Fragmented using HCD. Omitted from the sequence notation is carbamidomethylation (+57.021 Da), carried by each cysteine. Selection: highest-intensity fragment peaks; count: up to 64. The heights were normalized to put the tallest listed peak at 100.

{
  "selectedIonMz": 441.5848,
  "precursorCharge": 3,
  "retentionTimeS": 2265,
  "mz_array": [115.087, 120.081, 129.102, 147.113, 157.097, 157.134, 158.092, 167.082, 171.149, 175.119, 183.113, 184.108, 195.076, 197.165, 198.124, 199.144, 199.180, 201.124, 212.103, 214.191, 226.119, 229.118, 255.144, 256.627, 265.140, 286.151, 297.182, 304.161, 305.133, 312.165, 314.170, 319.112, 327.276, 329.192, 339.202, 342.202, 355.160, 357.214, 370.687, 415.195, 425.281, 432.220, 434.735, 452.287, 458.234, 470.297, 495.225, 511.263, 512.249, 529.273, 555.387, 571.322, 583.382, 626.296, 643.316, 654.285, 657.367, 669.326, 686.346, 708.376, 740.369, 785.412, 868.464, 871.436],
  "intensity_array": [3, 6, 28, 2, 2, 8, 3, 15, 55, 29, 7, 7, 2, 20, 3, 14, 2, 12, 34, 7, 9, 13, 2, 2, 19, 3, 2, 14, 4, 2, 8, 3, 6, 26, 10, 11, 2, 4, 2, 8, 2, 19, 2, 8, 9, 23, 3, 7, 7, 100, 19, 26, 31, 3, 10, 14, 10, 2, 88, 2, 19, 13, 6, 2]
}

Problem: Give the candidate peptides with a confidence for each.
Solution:
1. KIDIIPNPQER, probability 0.99

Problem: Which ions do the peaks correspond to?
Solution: y1 = 175.119, y2 = 304.161, y3 = 432.220, y4 = 529.273, y4(2+) = 265.140, y5 = 643.316, y6 = 740.369, y6(2+) = 370.687, b3 = 357.214, b4 = 470.297, b5 = 583.382, y1-17 = 158.092, y2-18 = 286.151, y3-17 = 415.195, y4-18 = 511.263, y4-17 = 512.249, y4-17(2+) = 256.627, b3-18 = 339.202, b4-18 = 452.287, a2 = 214.191, a5 = 555.387, internal IDI = 342.202, internal PQE = 355.160

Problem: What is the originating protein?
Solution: Heat shock protein HSP 90-beta (HSP90AB1, P08238), residues 72 to 82 (other genes whose proteins hold it: 1).

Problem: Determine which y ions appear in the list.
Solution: y1, y2, y3, y4, y5 and y6.